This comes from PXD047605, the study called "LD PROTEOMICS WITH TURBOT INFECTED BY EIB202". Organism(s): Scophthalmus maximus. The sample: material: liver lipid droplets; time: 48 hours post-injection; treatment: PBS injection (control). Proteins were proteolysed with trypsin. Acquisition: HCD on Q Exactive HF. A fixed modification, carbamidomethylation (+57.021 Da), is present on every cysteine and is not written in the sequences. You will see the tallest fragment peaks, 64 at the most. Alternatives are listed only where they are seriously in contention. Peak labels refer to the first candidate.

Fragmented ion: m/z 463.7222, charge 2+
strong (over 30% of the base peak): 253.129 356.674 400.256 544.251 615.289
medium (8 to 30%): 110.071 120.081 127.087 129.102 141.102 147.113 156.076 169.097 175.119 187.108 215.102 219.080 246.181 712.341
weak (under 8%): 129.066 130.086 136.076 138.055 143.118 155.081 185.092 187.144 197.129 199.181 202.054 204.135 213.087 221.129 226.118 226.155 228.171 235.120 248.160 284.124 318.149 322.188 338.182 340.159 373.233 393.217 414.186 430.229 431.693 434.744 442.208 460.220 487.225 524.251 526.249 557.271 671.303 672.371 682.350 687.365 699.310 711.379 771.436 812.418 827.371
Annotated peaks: 110.071 (immonium H), 120.081 (immonium F), 129.066 (int AG), 141.102 (int PA-CO), 156.076 (y1), 169.097 (int PA), 185.092 (int SP), 187.108 (a2), 213.087 (int DP), 215.102 (b2), 226.118 (int PAG), 235.120 (y2-H2O), 253.129 (y2), 284.124 (int DPA), 340.159 (y3), 356.674 (y7++), 414.186 (y8++), 460.220 (int PAGFS), 487.225 (y4), 544.251 (y5), 557.271 (int PAGFSP), 615.289 (y6), 712.341 (y7), 827.371 (y8)
Best candidate: VDPAGFSPH, 99%
Modifications: none; Theoretical neutral mass: 925.4294 Da; Precursor mass error: +0.5 ppm; Backbone bonds with an ion: 8 of 8; Order taken from the database: none